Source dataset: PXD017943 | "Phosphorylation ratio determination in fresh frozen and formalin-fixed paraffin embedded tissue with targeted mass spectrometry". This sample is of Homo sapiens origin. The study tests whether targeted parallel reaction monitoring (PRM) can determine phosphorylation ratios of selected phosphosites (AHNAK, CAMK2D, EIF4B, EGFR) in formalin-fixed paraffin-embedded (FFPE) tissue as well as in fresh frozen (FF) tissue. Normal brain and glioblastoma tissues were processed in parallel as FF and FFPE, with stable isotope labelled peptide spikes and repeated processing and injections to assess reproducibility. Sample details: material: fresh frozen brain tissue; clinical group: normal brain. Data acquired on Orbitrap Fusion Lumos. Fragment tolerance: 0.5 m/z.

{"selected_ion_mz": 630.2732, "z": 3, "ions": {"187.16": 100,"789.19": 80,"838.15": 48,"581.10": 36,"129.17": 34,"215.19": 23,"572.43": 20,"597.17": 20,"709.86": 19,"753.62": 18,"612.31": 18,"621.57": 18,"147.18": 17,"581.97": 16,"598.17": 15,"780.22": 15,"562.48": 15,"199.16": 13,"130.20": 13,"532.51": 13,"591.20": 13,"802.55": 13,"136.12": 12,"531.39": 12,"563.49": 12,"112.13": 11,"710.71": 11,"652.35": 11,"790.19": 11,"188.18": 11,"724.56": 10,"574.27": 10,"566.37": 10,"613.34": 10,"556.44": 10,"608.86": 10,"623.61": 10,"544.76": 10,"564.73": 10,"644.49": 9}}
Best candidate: unassigned
Observed mass: 1887.798 Da